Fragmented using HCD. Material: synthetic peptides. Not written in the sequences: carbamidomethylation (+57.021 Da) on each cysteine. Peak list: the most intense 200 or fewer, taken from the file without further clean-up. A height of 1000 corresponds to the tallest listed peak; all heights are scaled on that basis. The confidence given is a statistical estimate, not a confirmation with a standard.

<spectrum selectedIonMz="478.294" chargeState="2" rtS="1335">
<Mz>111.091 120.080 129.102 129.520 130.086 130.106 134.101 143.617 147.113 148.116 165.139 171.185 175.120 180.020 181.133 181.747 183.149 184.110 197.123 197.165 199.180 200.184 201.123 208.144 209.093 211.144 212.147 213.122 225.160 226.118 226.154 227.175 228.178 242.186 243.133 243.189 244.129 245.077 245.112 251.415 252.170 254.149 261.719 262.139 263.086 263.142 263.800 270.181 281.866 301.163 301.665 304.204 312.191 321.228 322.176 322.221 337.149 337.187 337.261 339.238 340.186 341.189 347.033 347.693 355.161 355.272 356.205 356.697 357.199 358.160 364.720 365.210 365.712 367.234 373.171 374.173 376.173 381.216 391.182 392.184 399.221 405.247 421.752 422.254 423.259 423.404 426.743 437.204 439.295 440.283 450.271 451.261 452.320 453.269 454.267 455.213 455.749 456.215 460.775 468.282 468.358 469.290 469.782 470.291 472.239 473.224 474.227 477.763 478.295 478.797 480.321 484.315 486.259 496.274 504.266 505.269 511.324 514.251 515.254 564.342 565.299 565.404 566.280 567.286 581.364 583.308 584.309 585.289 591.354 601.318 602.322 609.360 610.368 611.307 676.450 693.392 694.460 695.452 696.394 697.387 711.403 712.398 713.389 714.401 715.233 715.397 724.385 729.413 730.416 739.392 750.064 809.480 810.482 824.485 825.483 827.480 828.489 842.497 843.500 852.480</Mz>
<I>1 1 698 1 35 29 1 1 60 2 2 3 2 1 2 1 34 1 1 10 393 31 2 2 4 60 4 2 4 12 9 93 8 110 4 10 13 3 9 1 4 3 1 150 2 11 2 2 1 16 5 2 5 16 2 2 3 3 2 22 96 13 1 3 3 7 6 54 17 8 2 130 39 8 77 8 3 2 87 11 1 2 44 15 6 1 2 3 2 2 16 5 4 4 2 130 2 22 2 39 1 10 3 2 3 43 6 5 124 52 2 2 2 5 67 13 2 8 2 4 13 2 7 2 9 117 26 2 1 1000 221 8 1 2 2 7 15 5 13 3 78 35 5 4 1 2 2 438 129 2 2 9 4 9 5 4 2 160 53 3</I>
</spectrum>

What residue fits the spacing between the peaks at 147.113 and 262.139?
The step is 115.026; aspartate (D) has residue mass 115.027 and matches it.

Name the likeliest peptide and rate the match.
ILKPLEDK, high, 99%

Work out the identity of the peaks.
147.113: y1 +K; 262.139: y2 +D; 391.182: y3 +E; 504.266: y4 +L; 601.318: y5 +P; 301.163: y5^2; 729.413: y6 +K; 365.210: y6^2; 842.497: y7 +L; 421.752: y7^2; 227.175: b2 +IL; 355.272: b3 +K; 452.320: b4 +P; 565.404: b5 +L; 809.480: b7 +ED; 129.102: y1-18; 130.086: y1-17; 244.129: y2-18; 245.112: y2-17; 373.171: y3-18; 486.259: y4-18; 583.308: y5-18; 711.403: y6-18; 356.205: y6-18^2; 356.697: y6-17^2; 824.485: y7-18; 337.261: b3-18; 199.180: a2; 469.782: p-17^2; 478.295: p^2; 183.149: internal PL-28; 211.144: internal PL; 226.154: internal KP; 242.186: internal LK; 243.133: internal LE; 245.077: internal ED; 322.176: internal PLE-18; 339.238: internal LKP; 340.186: internal PLE; 358.160: internal LED; 455.213: internal PLED; 468.282: internal KPLE; 130.106: y1-18 isotope; 148.116: y1 isotope; 200.184: a2 isotope; 212.147: internal PL isotope; 228.178: b2 isotope; 243.189: internal LK isotope; 263.142: y2 isotope; 301.665: y5^2 isotope; 341.189: internal PLE isotope; 357.199: y6-17^2 isotope; 365.712: y6^2 isotope; 374.173: y3-18 isotope; 392.184: y3 isotope; 422.254: y7^2 isotope; 456.215: internal PLED isotope; 478.797: p^2 isotope; 505.269: y4 isotope; 584.309: y5-18 isotope; 602.322: y5 isotope; 730.416: y6 isotope; 810.482: b7 isotope; 825.483: y7-18 isotope; 843.500: y7 isotope

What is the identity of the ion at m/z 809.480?
The m/z 809.480 peak is b7, meaning the first 7 residues (ILKPLED), charge 1+.

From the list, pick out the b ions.
b2, b3, b4, b5 and b7.